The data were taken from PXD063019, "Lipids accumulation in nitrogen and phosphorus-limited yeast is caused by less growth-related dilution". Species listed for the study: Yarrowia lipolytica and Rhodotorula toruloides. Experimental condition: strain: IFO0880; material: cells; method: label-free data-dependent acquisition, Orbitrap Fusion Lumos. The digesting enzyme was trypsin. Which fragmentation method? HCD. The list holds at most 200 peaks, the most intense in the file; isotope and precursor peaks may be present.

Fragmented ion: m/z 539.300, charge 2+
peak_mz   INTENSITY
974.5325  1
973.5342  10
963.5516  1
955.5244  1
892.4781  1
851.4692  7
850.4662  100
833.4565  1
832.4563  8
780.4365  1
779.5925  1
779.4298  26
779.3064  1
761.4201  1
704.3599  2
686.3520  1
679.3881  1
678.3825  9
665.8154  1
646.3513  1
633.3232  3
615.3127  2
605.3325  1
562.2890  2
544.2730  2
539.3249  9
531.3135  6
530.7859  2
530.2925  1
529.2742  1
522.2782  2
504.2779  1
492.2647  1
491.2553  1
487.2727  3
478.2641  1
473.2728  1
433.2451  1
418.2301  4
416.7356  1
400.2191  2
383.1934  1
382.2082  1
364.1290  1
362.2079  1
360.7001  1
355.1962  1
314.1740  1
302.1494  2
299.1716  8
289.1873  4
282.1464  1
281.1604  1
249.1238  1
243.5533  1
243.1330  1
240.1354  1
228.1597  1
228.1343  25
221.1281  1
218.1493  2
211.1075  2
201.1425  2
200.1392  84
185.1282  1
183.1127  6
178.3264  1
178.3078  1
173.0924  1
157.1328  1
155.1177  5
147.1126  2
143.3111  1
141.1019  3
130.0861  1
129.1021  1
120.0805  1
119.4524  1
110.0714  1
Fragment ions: 147.1126 -> y1, 218.1493 -> y2, 289.1873 -> y3, 418.2301 -> y4, 531.3135 -> y5, 678.3825 -> y6, 779.4298 -> y7, 850.4662 -> y8, 963.5516 -> y9, 228.1343 -> b2, 299.1716 -> b3, 400.2191 -> b4, 129.1021 -> y1-H2O, 130.0861 -> y1-NH3, 761.4201 -> y7-H2O, 832.4563 -> y8-H2O, 416.7356 -> y8-H2O^2, 473.2728 -> y9-H2O^2, 211.1075 -> b2-NH3, 281.1604 -> b3-H2O, 282.1464 -> b3-NH3, 382.2082 -> b4-H2O, 383.1934 -> b4-NH3, 529.2742 -> b5-H2O, 200.1392 -> a2, 530.2925 -> parent-H2O^2, 530.7859 -> parent-NH3^2, 157.1328 -> internal IA-CO, 173.0924 -> internal AT, 185.1282 -> internal IA, 221.1281 -> internal TF-CO, 243.1330 -> internal LE, 249.1238 -> internal TF, 362.2079 -> internal TFL, 433.2451 -> internal IATF, 120.0805 -> imm F, 201.1425 -> a2+i, 679.3881 -> y6+i, 780.4365 -> y7+i, 833.4565 -> y8-H2O+i, 851.4692 -> y8+i
Peptide matches:
1. NIATFLEAAK, probability 99%
Mods: none
Explained intensity: 82%
Cleavages seen: 9 of 9
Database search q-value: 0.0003
Stretches of unproven order: none